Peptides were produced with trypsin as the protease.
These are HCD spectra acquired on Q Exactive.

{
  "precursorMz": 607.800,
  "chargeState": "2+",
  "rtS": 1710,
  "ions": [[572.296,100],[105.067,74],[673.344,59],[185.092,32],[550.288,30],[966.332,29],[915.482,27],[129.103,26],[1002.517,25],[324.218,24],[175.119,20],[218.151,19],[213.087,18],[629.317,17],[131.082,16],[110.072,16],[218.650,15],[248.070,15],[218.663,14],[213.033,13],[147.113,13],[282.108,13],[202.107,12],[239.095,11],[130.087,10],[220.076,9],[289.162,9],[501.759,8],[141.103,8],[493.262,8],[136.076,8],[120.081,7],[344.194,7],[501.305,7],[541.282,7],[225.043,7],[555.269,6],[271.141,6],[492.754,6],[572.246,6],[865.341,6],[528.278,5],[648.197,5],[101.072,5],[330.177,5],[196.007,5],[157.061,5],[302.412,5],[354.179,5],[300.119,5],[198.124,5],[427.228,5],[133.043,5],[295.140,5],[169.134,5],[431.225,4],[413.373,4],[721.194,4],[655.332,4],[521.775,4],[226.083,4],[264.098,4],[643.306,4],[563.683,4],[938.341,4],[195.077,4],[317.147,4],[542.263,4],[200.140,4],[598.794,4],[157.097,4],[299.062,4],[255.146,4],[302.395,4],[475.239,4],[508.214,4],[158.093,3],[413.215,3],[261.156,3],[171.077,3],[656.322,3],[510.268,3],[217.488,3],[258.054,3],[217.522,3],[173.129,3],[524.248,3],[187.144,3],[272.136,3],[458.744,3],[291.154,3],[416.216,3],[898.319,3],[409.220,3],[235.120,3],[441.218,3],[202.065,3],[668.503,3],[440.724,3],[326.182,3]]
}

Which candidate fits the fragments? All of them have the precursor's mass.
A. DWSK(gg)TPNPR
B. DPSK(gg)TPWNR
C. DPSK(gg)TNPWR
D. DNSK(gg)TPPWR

Best fit: B

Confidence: 99%
Ion assignments:
| m/z | ion |
|---|---|
| 572.30 | y4 |
| 673.34 | y5 |
| 185.09 | a2 |
| 550.29 | y8²⁺ |
| 915.48 | y6 |
| 1002.52 | y7 |
| 175.12 | y1 |
| 213.09 | b2 |
| 282.11 | b3-H2O |
| 289.16 | y2 |
| 501.76 | y7²⁺ |
| 344.19 | int K(gg)T |
| 541.28 | y8-H2O²⁺ |
| 555.27 | y4-NH3 |
| 492.75 | y7-H2O²⁺ |
| 528.28 | int PSK(gg)T |
| 330.18 | int SK(gg) |
| 300.12 | b3 |
| 427.23 | int PSK(gg) |
| 431.23 | int SK(gg)T |
| 655.33 | y5-H2O |
| 643.31 | b5 |
| 195.08 | b2-H2O |
| 542.26 | b4 |
| 598.79 | p-H2O²⁺ |
| 475.24 | y3 |
| 158.09 | y1-NH3 |
| 413.22 | int SK(gg)T-H2O |
| 656.32 | y5-NH3 |
| 524.25 | b4-H2O |
| 272.14 | y2-NH3 |
| 409.22 | int PSK(gg)-H2O |
| 326.18 | int K(gg)T-H2O |